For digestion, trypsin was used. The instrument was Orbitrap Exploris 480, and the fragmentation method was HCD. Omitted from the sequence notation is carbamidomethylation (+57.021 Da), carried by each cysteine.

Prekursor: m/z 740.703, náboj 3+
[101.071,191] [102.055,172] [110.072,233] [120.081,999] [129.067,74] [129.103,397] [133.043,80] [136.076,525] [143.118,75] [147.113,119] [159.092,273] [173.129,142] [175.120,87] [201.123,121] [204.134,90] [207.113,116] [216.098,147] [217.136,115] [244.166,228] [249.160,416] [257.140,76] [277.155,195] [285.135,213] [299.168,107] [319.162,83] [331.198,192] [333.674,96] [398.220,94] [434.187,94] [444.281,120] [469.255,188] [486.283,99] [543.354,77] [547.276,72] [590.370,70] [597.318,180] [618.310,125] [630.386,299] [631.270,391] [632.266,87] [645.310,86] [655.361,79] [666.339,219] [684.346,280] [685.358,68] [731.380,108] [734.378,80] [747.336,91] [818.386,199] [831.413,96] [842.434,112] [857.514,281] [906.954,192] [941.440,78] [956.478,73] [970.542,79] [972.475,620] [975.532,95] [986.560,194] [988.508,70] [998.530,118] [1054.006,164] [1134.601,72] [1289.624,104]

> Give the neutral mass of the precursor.
The calculation (m/z − 1.00728) × 3 returns 2219.087 Da.

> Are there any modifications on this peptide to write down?
Nope.

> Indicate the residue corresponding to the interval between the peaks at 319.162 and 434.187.
Gap 115.025: aspartate (D), residue mass 115.027.

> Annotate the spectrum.
102.055: imm(E)
129.103: y1-H2O
136.076: imm(Y)
147.113: y1
204.134: y2
249.160: a2
277.155: b2
319.162: y3
434.187: y4
547.276: y5
618.310: y6
645.310: b11 2+
818.386: y8
842.434: y16 2+
906.954: y17 2+
972.475: y18 2+
1054.006: y19 2+
1289.624: b11

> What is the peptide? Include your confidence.
* LYMEARPLEEGLAEAIDDGK (prob. 0.99)
Probably co-isolated: HFLAQSFNTNEDIAEKLQSPDDERKQIVTVEGGLSVISPK [z=6] - y2 244.166, b2 285.135, y3 331.198, b3 398.220, y4 444.281, b4 469.255, y5 543.354, b5 597.318, y6 630.386, b6 684.346, b7 831.413, y9 857.514, y10 986.560